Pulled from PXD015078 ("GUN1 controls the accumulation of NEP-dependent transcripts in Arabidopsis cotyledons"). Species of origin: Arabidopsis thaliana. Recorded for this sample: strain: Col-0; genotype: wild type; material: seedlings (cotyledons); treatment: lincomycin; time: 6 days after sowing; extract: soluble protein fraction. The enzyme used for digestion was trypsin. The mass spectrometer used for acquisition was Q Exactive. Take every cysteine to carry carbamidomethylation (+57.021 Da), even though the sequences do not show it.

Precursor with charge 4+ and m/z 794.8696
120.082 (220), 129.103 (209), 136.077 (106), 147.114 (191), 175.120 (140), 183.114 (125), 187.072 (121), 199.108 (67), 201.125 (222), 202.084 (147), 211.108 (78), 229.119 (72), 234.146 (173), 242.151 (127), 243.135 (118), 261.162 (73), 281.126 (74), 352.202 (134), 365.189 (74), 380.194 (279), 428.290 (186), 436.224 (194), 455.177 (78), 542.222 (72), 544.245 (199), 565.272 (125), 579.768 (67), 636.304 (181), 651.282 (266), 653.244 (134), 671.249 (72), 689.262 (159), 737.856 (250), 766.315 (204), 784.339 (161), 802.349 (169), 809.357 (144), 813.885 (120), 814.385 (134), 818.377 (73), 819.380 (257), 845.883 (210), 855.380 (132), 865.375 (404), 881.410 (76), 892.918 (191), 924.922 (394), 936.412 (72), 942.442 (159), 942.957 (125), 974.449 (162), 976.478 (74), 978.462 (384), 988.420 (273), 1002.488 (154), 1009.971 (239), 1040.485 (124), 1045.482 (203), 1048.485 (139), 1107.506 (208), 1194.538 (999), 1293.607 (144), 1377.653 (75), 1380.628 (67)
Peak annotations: 147.11 y1 +K, 234.15 y2 +S, 365.19 y3 +M, 436.22 y4 +A, 565.27 y5 +E, 636.30 y6 +A, 1040.49 y10, 845.88 y16^2+, 881.41 y17^2+ +A, 924.92 y18^2+ +S, 974.45 y19^2+ +V, 1009.97 y20^2+ +A, 1045.48 y21^2+ +A, 229.12 b2 +EV, 689.26 b6, 802.35 b7 +L, 988.42 b9 +AD, 129.10 y1-H2O, 976.48 y10-CH4SO, 813.89 y16-CH4SO^2+, 892.92 y18-CH4SO^2+, 211.11 b2-H2O, 455.18 b4-H2O, 671.25 b6-H2O, 784.34 b7-H2O, 855.38 b8-H2O, 201.13 a2, 242.15 VAA internal, 814.39 y16-CH4SO^2+ isotope
Candidates:
1. EVEDSELADVAAVSAGNNHEVGSM(ox)IAEAMSK: 99%
Formula: C129H210N36O53S2 | Precursor error: +6.5 ppm | Bonds covered: 17 of 30 | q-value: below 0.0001